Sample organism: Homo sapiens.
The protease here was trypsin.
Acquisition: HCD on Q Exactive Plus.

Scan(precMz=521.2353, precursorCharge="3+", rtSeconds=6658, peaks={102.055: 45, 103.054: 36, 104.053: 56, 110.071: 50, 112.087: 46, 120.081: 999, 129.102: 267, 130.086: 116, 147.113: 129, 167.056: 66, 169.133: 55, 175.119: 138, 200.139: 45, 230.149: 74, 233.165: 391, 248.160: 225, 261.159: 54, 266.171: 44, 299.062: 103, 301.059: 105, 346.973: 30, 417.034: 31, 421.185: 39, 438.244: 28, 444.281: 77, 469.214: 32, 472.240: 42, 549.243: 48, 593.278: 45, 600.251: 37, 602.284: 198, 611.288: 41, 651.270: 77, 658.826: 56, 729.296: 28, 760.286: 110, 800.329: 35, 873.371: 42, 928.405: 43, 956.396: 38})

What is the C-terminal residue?
Lysine, K.

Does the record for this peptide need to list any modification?
Yes. To report: carbamidomethylation on C5 and phosphorylation on S8.

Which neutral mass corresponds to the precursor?
Result 1560.684 Da; calc: (m/z − 1.00728) × 3.

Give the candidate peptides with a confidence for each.
FLMEC[Carbamidomethyl]RNS[Phospho]PVTK
How sure: near certain, 99%

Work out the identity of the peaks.
* 102.06 = imm. E
* 104.05 = imm. M
* 112.09 = imm. R-NH3
* 120.08 = imm. F
* 129.10 = y1-H2O
* 130.09 = y1-NH3
* 147.11 = y1
* 230.15 = y2-H2O
* 233.17 = a2
* 248.16 = y2
* 261.16 = b2
* 444.28 = y4
* 472.24 = y8-H3PO4²⁺
* 602.28 = y10-H3PO4²⁺
* 651.27 = y10²⁺
* 658.83 = y11-H3PO4²⁺

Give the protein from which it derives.
Eukaryotic translation initiation factor 4E-binding protein 1 (EIF4EBP1, Q13541), residues 58 to 69.

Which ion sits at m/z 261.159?
The peak at m/z 261.159 comes from b2, that is, the first 2 residues (FL), charge 1+.